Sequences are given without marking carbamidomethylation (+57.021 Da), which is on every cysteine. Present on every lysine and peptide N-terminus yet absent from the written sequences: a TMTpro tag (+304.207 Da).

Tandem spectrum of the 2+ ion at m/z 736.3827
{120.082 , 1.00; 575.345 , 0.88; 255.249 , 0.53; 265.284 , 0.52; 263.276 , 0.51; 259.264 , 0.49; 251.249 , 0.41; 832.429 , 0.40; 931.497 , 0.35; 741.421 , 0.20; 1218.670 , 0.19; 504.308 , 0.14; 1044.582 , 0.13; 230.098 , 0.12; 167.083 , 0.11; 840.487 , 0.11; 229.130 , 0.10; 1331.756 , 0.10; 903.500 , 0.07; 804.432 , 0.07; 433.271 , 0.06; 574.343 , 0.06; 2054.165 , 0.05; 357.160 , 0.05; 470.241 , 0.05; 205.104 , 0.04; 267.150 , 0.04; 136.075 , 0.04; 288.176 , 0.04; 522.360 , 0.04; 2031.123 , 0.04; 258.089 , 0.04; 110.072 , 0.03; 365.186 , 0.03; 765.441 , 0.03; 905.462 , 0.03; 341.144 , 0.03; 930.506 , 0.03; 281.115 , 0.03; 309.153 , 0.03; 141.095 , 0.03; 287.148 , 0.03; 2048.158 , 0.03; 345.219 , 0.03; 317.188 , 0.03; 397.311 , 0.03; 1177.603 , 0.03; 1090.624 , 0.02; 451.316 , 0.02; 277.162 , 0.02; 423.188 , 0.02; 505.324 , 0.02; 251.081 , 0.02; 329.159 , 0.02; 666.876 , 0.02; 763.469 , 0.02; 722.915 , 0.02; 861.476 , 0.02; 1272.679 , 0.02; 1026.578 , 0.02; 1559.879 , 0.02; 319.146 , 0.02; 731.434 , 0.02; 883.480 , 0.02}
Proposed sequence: QAAPCVLFFD
Match probability: 99%
Modifications: only the fixed ones
Molecular formula: C62[13C]7H103N13[15N]2O18S
Mass error: +0.5 ppm
Share of listed intensity explained: 42%
Cleavages seen: 7 of 9
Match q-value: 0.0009
Cleavage: one end was not made by the enzyme
Peak labels:
y2 281.115
b1 433.271
b2 504.308
b3 575.345
b5 832.429
b6 931.497
b7 1044.582
b7-H2O 1026.578
a5 804.432
a6 903.500
internal-PCV 357.160
internal-PCVL 470.241
immonium F 120.082

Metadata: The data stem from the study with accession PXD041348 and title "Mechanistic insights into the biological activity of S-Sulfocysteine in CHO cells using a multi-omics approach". The sample comes from Cricetulus griseus. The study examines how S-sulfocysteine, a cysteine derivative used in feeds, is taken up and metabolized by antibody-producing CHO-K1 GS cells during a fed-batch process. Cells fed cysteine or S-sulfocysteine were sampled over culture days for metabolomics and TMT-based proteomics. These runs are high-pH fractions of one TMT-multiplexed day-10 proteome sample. The sample: run type: fraction series; strain: CHO-K1 GS; material: cells; extract: tryptic peptides, high pH reversed-phase fraction; fraction: fraction 3. Digestion: trypsin. Spectra were acquired on timsTOF Pro.